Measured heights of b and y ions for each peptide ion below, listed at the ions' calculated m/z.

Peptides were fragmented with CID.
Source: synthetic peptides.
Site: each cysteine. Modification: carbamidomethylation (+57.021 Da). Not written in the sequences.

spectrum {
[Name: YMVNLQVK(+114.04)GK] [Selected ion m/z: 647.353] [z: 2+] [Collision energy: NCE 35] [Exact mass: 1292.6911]
#Peak m/z, Abundance, label
204.1343, 17, y2+
295.1111, 55, b2+
394.1795, 20, b3+
446.2722, 58, y3+
450.7667, 3, y7++
500.3009, 68, y8++
508.2224, 12, b4+
545.3406, 56, y4+
545.7893, 13, b8++
565.8212, 17, y9++
574.3000, 8, b9++
621.3065, 33, b5+
673.3992, 65, y5+
749.3651, 18, b6+
786.4832, 47, y6+
848.4335, 16, b7+
900.5261, 100, y7+
999.5945, 86, y8+
1090.5714, 36, b8+
1130.6350, 3, y9+
1147.5929, 8, b9+
}

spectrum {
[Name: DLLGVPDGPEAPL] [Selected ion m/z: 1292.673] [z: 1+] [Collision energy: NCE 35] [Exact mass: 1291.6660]
#Peak m/z, Abundance, label
498.2922, 2, b5+
526.2871, 2, y5+
583.3086, 5, y6+
767.3934, 3, b8+
795.3883, 100, y8+
894.4567, 3, y9+
951.4782, 11, y10+
993.4888, 5, b10+
1064.5259, 74, b11+
1161.5786, 16, b12+
1177.6464, 7, y12+
}

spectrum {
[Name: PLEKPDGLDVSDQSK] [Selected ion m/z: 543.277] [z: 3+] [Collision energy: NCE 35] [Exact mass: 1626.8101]
#Peak m/z, Abundance, label
211.1441, 21, b2+
234.1448, 4, y2+
282.6348, 3, y5++
283.1708, 3, b5++
332.1690, 7, y6++
340.6843, 100, b6++
362.2034, 14, y3+
369.1951, 10, b7++
389.6825, 4, y7++
425.7371, 15, b8++
446.2245, 7, y8++
468.2816, 12, b4+
474.7353, 14, y9++
477.2303, 12, y4+
483.2505, 53, b9++
532.2487, 19, y10++
532.7848, 21, b10++
564.2624, 67, y5+
565.3344, 24, b5+
576.3008, 4, b11++
580.7751, 31, y11++
633.8143, 31, b12++
644.8226, 14, y12++
663.3308, 40, y6+
680.3614, 11, b6+
697.8436, 6, b13++
709.3439, 99, y13++
737.3828, 11, b7+
741.3596, 21, b14++
765.8859, 76, y14++
778.3577, 33, y7+
850.4669, 11, b8+
891.4418, 4, y8+
948.4633, 74, y9+
965.4938, 8, b9+
1063.4902, 3, y10+
1064.5623, 1, b10+
1160.5430, 14, y11+
}

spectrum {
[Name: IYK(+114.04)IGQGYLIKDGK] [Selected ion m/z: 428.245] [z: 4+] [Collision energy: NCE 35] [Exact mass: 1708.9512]
#Peak m/z, Abundance, label
147.1128, 2, y1+
187.4516, 1, y5+++
204.1343, 5, y2+
260.1499, 5, b3++
277.1547, 11, b2+
279.5007, 1, y7+++
280.6738, 1, y5++
316.6920, 9, b4++
319.1612, 5, y3+
337.2158, 4, y6++
341.1941, 3, y9+++
345.2027, 4, b5++
360.2012, 11, y10+++
397.8959, 5, y11+++
409.2320, 31, b6++
418.7475, 15, y7++
447.2562, 17, y4+
464.6064, 3, b11+++
478.6086, 76, y12+++
502.9487, 12, b12+++
511.2875, 14, y9++
519.2925, 33, b3+
521.9558, 4, b13+++
532.9630, 100, y13+++
539.7982, 67, y10++
560.3402, 4, y5+
575.8164, 4, b9++
596.3402, 7, y11++
632.3766, 5, b4+
689.3981, 2, b5+
}

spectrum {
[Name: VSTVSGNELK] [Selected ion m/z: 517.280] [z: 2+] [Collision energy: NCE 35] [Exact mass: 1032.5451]
#Peak m/z, Abundance, label
187.1077, 14, b2+
260.1969, 9, y2+
387.2238, 18, b4+
424.2296, 27, y8++
467.7456, 5, y9++
474.2558, 9, b5+
503.2824, 5, y4+
560.3038, 45, y5+
647.3359, 100, y6+
746.4043, 27, y7+
847.4520, 50, y8+
887.4469, 5, b9+
934.4840, 9, y9+
}

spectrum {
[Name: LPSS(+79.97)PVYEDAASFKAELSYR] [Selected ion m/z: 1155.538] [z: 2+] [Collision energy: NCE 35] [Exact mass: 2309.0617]
#Peak m/z, Abundance, label
425.2143, 9, y3+
538.2984, 17, y4+
586.3090, 2, y10++
621.8275, 3, y11++
661.2957, 4, b6+
667.3409, 9, y5+
679.3409, 1, y12++
738.3781, 20, y6+
743.8622, 5, y13++
786.8527, 2, b14++
822.3713, 3, b15++
824.3590, 6, b7+
825.3939, 5, y14++
866.4730, 18, y7+
874.9282, 3, y15++
886.8926, 4, b16++
923.4545, 18, y16++
943.4346, 4, b17++
953.4016, 7, b8+
986.9506, 7, b18++
1006.9537, 81, y17++
1013.5414, 14, y8+
1050.4697, 100, y18++
1068.4286, 18, b9+
1098.9961, 30, y19++
1100.5735, 33, y9+
1139.4657, 3, b10+
1171.6106, 9, y10+
1210.5028, 1, b11+
1242.6477, 41, y11+
1357.6747, 17, y12+
1444.6031, 2, b13+
1486.7173, 13, y13+
1572.6981, 5, b14+
1643.7352, 1, b15+
1649.7805, 7, y14+
1772.7778, 3, b16+
1845.9017, 6, y16+
1885.8619, 4, b17+
}

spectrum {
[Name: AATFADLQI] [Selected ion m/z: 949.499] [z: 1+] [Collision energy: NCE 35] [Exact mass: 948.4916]
#Peak m/z, Abundance, label
373.2445, 1, y3+
462.2347, 4, b5+
488.2715, 7, y4+
559.3086, 20, y5+
577.2617, 12, b6+
690.3457, 85, b7+
706.3770, 9, y6+
807.4247, 10, y7+
818.4043, 100, b8+
878.4618, 10, y8+
}